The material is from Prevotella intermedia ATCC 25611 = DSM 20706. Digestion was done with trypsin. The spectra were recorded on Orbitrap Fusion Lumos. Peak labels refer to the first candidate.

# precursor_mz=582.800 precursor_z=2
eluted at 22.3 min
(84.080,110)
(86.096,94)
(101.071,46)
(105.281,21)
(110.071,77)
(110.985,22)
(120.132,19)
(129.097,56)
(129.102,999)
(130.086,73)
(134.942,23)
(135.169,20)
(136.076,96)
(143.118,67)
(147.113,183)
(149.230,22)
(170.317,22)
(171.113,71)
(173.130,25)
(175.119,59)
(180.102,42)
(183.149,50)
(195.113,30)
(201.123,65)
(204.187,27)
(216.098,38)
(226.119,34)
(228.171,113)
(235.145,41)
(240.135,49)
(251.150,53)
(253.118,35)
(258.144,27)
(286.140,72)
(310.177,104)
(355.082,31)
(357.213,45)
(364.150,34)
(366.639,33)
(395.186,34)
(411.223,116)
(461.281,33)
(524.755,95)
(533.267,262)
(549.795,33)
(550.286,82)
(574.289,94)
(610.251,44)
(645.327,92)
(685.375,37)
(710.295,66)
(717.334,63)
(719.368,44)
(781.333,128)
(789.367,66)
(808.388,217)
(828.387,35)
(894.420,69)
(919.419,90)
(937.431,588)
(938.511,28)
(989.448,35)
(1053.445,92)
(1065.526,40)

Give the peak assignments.
immonium K-NH3 84.080, y1-H2O 129.102, y1-NH3 130.086, immonium Y 136.076, y1 147.113, b2 228.171, y2 310.177, b3 357.213, int(EYA) 364.150, y3 411.223, y8-NH3++ 524.755, y8++ 533.267, y4 574.289, y5 645.327, y6 808.388, y7-H2O 919.419, y7 937.431, y8 1065.526

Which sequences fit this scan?
VKEYAYTYK, 99%
Looks chimeric with: IGSQAMDAM[Oxidation]AR (2+), giving b2 171.113, y1 175.119, b3 258.144, y6 710.295, y7 781.333, y10 1053.445